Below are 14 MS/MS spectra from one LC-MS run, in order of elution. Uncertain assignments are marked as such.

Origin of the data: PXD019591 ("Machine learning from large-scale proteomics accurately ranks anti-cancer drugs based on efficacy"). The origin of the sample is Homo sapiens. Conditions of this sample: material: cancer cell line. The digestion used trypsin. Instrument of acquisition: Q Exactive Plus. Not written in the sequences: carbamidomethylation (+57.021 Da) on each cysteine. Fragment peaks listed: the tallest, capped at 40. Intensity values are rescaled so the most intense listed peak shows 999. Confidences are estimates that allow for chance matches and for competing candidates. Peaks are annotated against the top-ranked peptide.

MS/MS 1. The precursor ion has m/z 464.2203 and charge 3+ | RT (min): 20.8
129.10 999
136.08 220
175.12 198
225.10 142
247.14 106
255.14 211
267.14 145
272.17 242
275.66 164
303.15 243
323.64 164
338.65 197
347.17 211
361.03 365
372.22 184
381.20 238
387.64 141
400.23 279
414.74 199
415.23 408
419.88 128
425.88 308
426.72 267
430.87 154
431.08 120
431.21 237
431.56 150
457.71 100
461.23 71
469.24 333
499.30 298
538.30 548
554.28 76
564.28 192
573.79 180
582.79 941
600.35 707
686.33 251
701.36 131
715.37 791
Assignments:
| m/z | ion |
|---|---|
| 175.12 | y1 +R |
| 272.17 | y2 +P |
| 400.23 | y3 +Q |
| 499.30 | y4 +V |
| 600.35 | y5 +T |
| 715.37 | y6 +D |
| 426.72 | y7 2+ +H |
| 372.22 | b4 |
| 461.23 | y8-H3PO4 2+ |
| 554.28 | y10-H3PO4 2+ |
| 582.79 | y11-H3PO4 2+ |
| 255.14 | b3-H2O |
| 347.17 | b7-H3PO4 2+ |
| 387.64 | b7-NH3 2+ |
| 431.56 | precursor-H3PO4 3+ |
Potential peptides:
1. KGSVS(ph)HDTVQPR (95%)

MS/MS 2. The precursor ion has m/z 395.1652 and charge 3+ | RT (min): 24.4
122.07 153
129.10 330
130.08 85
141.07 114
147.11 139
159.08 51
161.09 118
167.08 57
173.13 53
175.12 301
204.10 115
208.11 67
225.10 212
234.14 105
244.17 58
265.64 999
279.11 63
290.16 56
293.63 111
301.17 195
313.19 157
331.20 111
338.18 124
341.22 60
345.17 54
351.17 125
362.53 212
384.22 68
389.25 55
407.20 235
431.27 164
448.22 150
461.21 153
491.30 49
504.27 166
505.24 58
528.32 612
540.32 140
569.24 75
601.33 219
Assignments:
| m/z | ion |
|---|---|
| 147.11 | y1 +K |
| 351.17 | y3 +GM(ox) |
| 448.22 | y4 +P |
| 225.10 | b2 +HS |
| 338.18 | b3 +L |
| 129.10 | y1-H2O |
| 130.08 | y1-NH3 |
| 384.22 | y4-CH4SO |
| 407.20 | b4-H2O |
| 204.10 | b4-H2O 2+ |
Potential peptides:
1. HSLSGSS(ph)PGM(ox)K (70%)
2. HSLS(ph)GSSPGM(ox)K (15%)
3. HSLSGS(ph)SPGM(ox)K (15%)
These differ only in where the modification sits.

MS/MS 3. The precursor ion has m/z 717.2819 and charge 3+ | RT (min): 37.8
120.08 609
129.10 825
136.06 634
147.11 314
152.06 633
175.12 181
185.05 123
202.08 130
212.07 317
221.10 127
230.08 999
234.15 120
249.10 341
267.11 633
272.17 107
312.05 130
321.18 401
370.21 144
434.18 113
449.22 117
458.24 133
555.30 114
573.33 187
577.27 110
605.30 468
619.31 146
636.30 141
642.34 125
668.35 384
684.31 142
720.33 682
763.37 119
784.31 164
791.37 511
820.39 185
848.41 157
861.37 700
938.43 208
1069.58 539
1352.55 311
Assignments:
| m/z | ion |
|---|---|
| 147.11 | y1 +K |
| 234.15 | y2 +S |
| 321.18 | y3 +S |
| 458.24 | y4 +H |
| 605.30 | y5 +F |
| 720.33 | y6 +D |
| 791.37 | y7 +A |
| 938.43 | y8 +F |
| 230.08 | b2 +DN |
| 129.10 | y1-H2O |
| 1352.55 | y12-H2O |
| 861.37 | y16-H3PO4 2+ |
| 212.07 | b2-H2O |
| 202.08 | a2 |
| 120.08 | imm F |
Potential peptides:
1. DNTPS(ph)GKSDDDFADFHSSK (55%)
2. DNTPSGKS(ph)DDDFADFHSSK (40%)
These differ only in where the modification sits.

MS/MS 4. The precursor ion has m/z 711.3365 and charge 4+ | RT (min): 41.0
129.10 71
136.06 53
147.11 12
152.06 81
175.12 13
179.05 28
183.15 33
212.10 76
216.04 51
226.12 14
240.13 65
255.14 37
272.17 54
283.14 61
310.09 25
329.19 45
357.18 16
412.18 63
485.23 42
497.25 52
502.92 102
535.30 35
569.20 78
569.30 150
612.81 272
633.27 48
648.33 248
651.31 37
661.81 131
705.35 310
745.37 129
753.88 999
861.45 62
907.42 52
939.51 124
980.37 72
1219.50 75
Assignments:
| m/z | ion |
|---|---|
| 175.12 | y1 +R |
| 329.19 | y3 +PG |
| 569.30 | y12 2+ |
| 612.81 | y13 2+ +S |
| 648.33 | y14 2+ +A |
| 705.35 | y15 2+ +N |
| 753.88 | y16 2+ +P |
| 502.92 | y16 3+ |
| 745.37 | y16-NH3 2+ |
| 240.13 | b2-H2O |
| 651.31 | b6-H2O |
| 861.45 | b8-H2O |
| 1219.50 | b10-H2O |
| 212.10 | internal-PN |
| 226.12 | internal-PQ |
| 283.14 | internal-PNA |
| 412.18 | internal-PAQD |
| 569.20 | internal-DPLY(ph) |
| 216.04 | imm Y(ph) |
Potential peptides:
1. EKPAQDPLY(ph)DVPNASGGQAGGPQRPGR (90%)

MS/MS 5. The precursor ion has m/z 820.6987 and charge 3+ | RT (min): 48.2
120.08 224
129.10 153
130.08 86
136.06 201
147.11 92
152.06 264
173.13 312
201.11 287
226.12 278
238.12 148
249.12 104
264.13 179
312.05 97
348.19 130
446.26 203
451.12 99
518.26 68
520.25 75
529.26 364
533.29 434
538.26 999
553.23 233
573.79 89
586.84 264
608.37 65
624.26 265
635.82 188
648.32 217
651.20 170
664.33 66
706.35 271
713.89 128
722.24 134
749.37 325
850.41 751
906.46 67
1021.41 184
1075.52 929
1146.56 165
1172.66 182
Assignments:
| m/z | ion |
|---|---|
| 147.11 | y1 +K |
| 446.26 | y4 +PTT |
| 533.29 | y5 +S |
| 648.32 | y6 +D |
| 749.37 | y7 +T |
| 850.41 | y8 +T |
| 1075.52 | y10 +PQ |
| 538.26 | y10 2+ |
| 1146.56 | y11 +A |
| 573.79 | y11 2+ |
| 348.19 | b3 +SLF |
| 664.33 | b6 +TSQ |
| 129.10 | y1-H2O |
| 130.08 | y1-NH3 |
| 529.26 | y10-H2O 2+ |
| 518.26 | b5-H2O |
| 173.13 | a2 |
| 226.12 | internal-QP |
| 249.12 | internal-FT |
| 451.12 | internal-PS(ph)GE |
| 651.20 | internal-PS(ph)GEAE |
| 120.08 | imm F |
Potential peptides:
1. SLFTSQPS(ph)GEAEAPQTTDSPTTK (85%)

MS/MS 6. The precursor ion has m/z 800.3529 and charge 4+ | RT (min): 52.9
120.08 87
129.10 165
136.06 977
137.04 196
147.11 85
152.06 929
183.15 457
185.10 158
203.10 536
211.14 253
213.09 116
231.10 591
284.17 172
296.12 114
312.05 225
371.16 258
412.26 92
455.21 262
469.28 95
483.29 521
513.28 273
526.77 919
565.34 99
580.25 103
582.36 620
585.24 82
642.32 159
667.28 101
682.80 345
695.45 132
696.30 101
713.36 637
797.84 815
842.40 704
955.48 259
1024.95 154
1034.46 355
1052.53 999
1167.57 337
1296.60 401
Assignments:
| m/z | ion |
|---|---|
| 147.11 | y1 +K |
| 284.17 | y2 +H |
| 513.28 | y4 +TQ |
| 642.32 | y5 +E |
| 713.36 | y6 +A |
| 842.40 | y7 +E |
| 955.48 | y8 +L |
| 1052.53 | y9 +P |
| 526.77 | y9 2+ |
| 1296.60 | y11 +ED |
| 231.10 | b2 +TE |
| 129.10 | y1-H2O |
| 213.09 | b2-H2O |
| 371.16 | b4-H3PO4 |
| 797.84 | b16-H3PO4 2+ |
| 1024.95 | b20-H3PO4 2+ |
| 203.10 | a2 |
| 183.15 | internal-PI-CO |
| 211.14 | internal-PI |
| 455.21 | internal-PIED |
| 580.25 | internal-PSHGSN |
Potential peptides:
1. TEAS(ph)PESMLSPSHGSNPIEDPLEAETQHK (60%)
2. TEASPESMLS(ph)PSHGSNPIEDPLEAETQHK (20%)
These differ only in where the modification sits.

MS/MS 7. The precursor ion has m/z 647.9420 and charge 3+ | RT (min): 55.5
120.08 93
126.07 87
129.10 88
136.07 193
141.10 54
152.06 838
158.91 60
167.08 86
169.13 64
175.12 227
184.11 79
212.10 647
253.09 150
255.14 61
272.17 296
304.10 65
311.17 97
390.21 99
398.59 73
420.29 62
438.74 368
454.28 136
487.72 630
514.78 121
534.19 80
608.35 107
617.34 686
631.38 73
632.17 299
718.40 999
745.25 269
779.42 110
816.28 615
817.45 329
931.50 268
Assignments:
| m/z | ion |
|---|---|
| 175.12 | y1 +R |
| 272.17 | y2 +P |
| 253.09 | b2 +HD |
| 632.17 | b5 +S(ph)PD |
| 745.25 | b6 +L |
| 816.28 | b7 +A |
| 255.14 | y2-NH3 |
| 454.28 | y4-H3PO4 |
| 617.34 | y5-H3PO4 |
| 817.45 | y7-H3PO4 |
| 931.50 | y8-H3PO4 |
| 514.78 | y9-H3PO4 2+ |
| 534.19 | b5-H3PO4 |
| 184.11 | internal-PN-CO |
| 212.10 | internal-PN |
| 311.17 | internal-PNV |
Potential peptides:
1. HDS(ph)PDLAPNVTYS(ph)LPR (99%)

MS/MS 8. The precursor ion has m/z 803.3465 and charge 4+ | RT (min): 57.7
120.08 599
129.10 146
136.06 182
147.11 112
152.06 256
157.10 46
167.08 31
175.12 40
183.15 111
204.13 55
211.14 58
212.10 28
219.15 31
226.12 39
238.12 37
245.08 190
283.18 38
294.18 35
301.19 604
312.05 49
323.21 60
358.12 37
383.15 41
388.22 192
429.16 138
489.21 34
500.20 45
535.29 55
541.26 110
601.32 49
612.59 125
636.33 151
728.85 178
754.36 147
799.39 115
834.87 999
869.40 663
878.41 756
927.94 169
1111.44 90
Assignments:
| m/z | ion |
|---|---|
| 147.11 | y1 +K |
| 204.13 | y2 +G |
| 301.19 | y3 +P |
| 388.22 | y4 +S |
| 535.29 | y5 +F |
| 636.33 | y6 +T |
| 799.39 | y7 +Y |
| 728.85 | y13 2+ |
| 878.41 | y16 2+ +PSD |
| 927.94 | y17 2+ +V |
| 129.10 | y1-H2O |
| 283.18 | y3-H2O |
| 869.40 | y16-H2O 2+ |
| 238.12 | b3-H3PO4 |
| 1111.44 | b11-H3PO4 |
| 183.15 | internal-PI-CO |
| 211.14 | internal-PI |
| 245.08 | internal-ED |
| 541.26 | internal-PITND |
| 120.08 | imm F |
Potential peptides:
1. AS(ph)PITNDGEDEFVPSDGLDKDEYTFSPGK (80%)
2. ASPIT(ph)NDGEDEFVPSDGLDKDEYTFSPGK (10%)
These differ only in where the modification sits.

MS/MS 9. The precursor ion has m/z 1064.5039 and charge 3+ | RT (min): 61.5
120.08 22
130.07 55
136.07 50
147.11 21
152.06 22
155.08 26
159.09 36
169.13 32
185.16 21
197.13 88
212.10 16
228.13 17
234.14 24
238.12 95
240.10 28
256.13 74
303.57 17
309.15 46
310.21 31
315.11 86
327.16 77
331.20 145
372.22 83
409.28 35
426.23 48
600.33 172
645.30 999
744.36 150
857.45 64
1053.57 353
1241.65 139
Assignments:
| m/z | ion |
|---|---|
| 147.11 | y1 +K |
| 234.14 | y2 +S |
| 331.20 | y3 +P |
| 645.30 | y6 +PGC |
| 744.36 | y7 +V |
| 857.45 | y8 +L |
| 1053.57 | y10 +PV |
| 1241.65 | y12 +TS |
| 240.10 | b2-H2O |
| 155.08 | internal-PG |
| 169.13 | internal-PV-CO |
| 197.13 | internal-PV |
| 238.12 | internal-PGT-H2O |
| 256.13 | internal-PGT |
| 310.21 | internal-PVL |
| 315.11 | internal-PGC |
| 327.16 | internal-PGTA |
| 409.28 | internal-PVLV |
| 426.23 | internal-PGTAV |
| 159.09 | imm W |
Potential peptides:
1. QEKADTQDEWT(ph)PGTAVLTSPVLVPGCPSK (65%)
2. QEKADTQDEWTPGT(ph)AVLTSPVLVPGCPSK (10%)
3. QEKADT(ph)QDEWTPGTAVLTSPVLVPGCPSK (10%)
These differ only in where the modification sits.

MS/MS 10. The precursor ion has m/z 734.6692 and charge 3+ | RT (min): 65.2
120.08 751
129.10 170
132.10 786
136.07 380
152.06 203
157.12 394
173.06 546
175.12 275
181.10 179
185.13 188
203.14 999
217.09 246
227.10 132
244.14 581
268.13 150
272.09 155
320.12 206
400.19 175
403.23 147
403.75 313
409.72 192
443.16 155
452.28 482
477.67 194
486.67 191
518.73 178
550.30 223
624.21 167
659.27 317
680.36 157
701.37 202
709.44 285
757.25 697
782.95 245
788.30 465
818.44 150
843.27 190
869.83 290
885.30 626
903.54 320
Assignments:
| m/z | ion |
|---|---|
| 132.10 | y1 +L |
| 203.14 | y2 +A |
| 244.14 | b2 +RS |
| 757.25 | b7 |
| 885.30 | b8 +Q |
| 443.16 | b8 2+ |
| 486.67 | b9 2+ +S |
| 788.30 | b15 2+ |
| 185.13 | y2-H2O |
| 400.19 | b4-H3PO4 |
| 624.21 | b6-H2O |
| 659.27 | b7-H3PO4 |
| 477.67 | b9-H2O 2+ |
| 173.06 | internal-GD |
Potential peptides:
1. RSSS(ph)SGDQSSDSLNSPTLLAL (40%)
2. RSS(ph)SSGDQSSDSLNSPTLLAL (30%)
3. RSSSS(ph)GDQSSDSLNSPTLLAL (15%)
4. RS(ph)SSSGDQSSDSLNSPTLLAL (5%)
These differ only in where the modification sits.

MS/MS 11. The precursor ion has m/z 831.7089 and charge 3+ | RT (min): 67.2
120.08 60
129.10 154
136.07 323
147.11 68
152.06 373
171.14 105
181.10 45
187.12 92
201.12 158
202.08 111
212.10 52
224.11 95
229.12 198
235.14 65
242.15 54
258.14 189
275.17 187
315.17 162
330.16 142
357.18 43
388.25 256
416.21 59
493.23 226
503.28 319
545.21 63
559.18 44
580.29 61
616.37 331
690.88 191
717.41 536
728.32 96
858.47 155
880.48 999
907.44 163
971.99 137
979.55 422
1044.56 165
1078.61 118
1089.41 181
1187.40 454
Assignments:
| m/z | ion |
|---|---|
| 147.11 | y1 +K |
| 275.17 | y2 +Q |
| 388.25 | y3 +I |
| 503.28 | y4 +D |
| 616.37 | y5 +I |
| 717.41 | y6 +T |
| 880.48 | y7 +Y |
| 979.55 | y8 +V |
| 1078.61 | y9 +V |
| 202.08 | b2 +NS |
| 315.17 | b3 +I |
| 416.21 | b4 +T |
| 1187.40 | b10 |
| 129.10 | y1-H2O |
| 258.14 | y2-NH3 |
| 728.32 | b7-H3PO4 |
| 1089.41 | b10-H3PO4 |
| 201.12 | internal-SI |
| 229.12 | internal-VE |
| 242.15 | internal-IQ |
| 330.16 | internal-ITD |
| 357.18 | internal-DIQ |
| 493.23 | internal-YTID |
| 136.07 | imm Y |
Potential peptides:
1. NSITDS(ph)QMDDVEVVYTIDIQK (95%)

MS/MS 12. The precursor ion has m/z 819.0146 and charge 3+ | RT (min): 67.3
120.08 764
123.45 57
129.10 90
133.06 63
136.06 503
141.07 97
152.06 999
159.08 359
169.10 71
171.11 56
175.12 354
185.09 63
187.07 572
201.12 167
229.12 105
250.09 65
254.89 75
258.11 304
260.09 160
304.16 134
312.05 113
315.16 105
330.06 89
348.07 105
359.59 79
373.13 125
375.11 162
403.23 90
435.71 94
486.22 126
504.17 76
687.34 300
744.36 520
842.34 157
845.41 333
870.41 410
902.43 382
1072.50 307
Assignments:
| m/z | ion |
|---|---|
| 175.12 | y1 +R |
| 304.16 | y2 +E |
| 403.23 | y3 +V |
| 842.34 | y7 |
| 187.07 | b2 +GE |
| 258.11 | b3 +A |
| 373.13 | b4 +D |
| 486.22 | b5 +L |
| 687.34 | y6-H3PO4 |
| 744.36 | y7-H3PO4 |
| 845.41 | y8-H3PO4 |
| 902.43 | y9-H3PO4 |
| 159.08 | a2 |
| 229.12 | internal-DL |
| 260.09 | internal-DSG |
| 375.11 | internal-DSGD |
| 120.08 | imm F |
Potential peptides:
1. GEADLFDSGDIFSTGTGSQS(ph)VER (55%)
2. GEADLFDSGDIFSTGTGS(ph)QSVER (40%)
These differ only in where the modification sits.

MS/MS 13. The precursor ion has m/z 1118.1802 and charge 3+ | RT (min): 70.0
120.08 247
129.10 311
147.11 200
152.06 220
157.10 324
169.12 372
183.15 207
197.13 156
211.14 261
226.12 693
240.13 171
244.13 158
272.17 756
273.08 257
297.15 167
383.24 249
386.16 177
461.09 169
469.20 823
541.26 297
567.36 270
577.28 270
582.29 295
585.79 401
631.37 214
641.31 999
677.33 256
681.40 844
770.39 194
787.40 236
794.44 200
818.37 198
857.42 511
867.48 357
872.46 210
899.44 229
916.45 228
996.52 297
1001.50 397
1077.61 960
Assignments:
| m/z | ion |
|---|---|
| 147.11 | y1 +K |
| 383.24 | y3 +HV |
| 567.36 | y5 +LA |
| 681.40 | y6 +N |
| 867.48 | y7 +W |
| 1077.61 | y9 +PL |
| 787.40 | b7 |
| 916.45 | b8 +E |
| 129.10 | y1-H2O |
| 899.44 | y16-H2O 2+ |
| 770.39 | b7-NH3 |
| 297.15 | internal-PQA |
| 541.26 | internal-PSNLE |
| 120.08 | imm F |
Potential peptides:
1. FPSNLEVEAS(ph)PQASSAEVNAS(ph)PLWNLAHVK (40%)
2. FPSNLEVEASPQASS(ph)AEVNAS(ph)PLWNLAHVK (20%)
3. FPSNLEVEASPQAS(ph)SAEVNAS(ph)PLWNLAHVK (10%)
4. FPSNLEVEAS(ph)PQAS(ph)SAEVNASPLWNLAHVK (5%)
These differ only in where the modification sits.

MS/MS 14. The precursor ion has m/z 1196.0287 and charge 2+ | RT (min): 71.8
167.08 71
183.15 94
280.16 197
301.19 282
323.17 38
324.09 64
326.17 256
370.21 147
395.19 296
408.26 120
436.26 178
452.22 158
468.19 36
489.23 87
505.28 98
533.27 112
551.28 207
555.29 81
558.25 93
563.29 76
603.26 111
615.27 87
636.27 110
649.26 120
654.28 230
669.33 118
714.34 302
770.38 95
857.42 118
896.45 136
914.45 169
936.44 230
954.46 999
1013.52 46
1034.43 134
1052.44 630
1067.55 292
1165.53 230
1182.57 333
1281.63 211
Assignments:
| m/z | ion |
|---|---|
| 301.19 | y3 +PGK |
| 468.19 | y4 +S(ph) |
| 1052.44 | y10 |
| 1165.53 | y11 +L |
| 324.09 | b3 +VGS(ph) |
| 649.26 | b6 +PLD |
| 370.21 | y4-H3PO4 |
| 555.29 | y6-H3PO4 |
| 669.33 | y7-H3PO4 |
| 770.38 | y8-H3PO4 |
| 857.42 | y9-H3PO4 |
| 954.46 | y10-H3PO4 |
| 1034.43 | y10-H2O |
| 1067.55 | y11-H3PO4 |
| 1182.57 | y12-H3PO4 |
| 1281.63 | y13-H3PO4 |
| 323.17 | b4-H3PO4 |
| 436.26 | b5-H3PO4 |
| 551.28 | b6-H3PO4 |
| 714.34 | b7-H3PO4 |
| 914.45 | b9-H3PO4 |
| 1013.52 | b10-H3PO4 |
| 326.17 | internal-PLD |
| 489.23 | internal-PLDY |
Potential peptides:
1. VGS(ph)PLDYSLVDLPSTNGQS(ph)PGK (99%)